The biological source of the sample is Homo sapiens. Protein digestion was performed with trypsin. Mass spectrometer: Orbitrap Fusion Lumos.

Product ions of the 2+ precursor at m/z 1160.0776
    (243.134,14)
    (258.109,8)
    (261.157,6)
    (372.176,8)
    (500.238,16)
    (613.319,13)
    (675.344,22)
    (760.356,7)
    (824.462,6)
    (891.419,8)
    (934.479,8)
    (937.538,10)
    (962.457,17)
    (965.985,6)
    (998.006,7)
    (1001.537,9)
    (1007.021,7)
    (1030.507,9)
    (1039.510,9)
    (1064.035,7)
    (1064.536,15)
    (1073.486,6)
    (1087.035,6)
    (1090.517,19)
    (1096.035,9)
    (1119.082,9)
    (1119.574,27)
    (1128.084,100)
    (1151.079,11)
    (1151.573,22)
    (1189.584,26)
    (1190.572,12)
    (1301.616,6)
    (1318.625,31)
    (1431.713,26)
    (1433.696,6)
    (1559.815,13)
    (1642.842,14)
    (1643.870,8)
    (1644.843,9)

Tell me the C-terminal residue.
Residue: lysine (K).

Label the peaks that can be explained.
243.13: b2
258.11: int(EQ)
261.16: y2
372.18: b3
500.24: b4
613.32: b5
675.34: y5
760.36: b6
891.42: y7
937.54: b8-CH4SO
962.46: y8
965.99: y16-NH3(2+)
1001.54: b8
1030.51: y17-NH3(2+)
1073.49: y9-NH3
1087.04: b18(2+)
1090.52: y9
1128.08: precursor-CH4SO(2+)
1151.08: precursor-H2O(2+)
1151.57: precursor-NH3(2+)
1189.58: y10
1301.62: y11-NH3
1318.63: y11
1431.71: y12
1559.82: y13
1642.84: y14-CH4SO

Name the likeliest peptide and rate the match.
LEEQLM[Oxidation]KLEVQATDREENK
Assignment confidence: 99%
Alternative assignments: none in contention

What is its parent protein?
DNA topoisomerase 1 (TOP1, P11387), residues 694 to 712.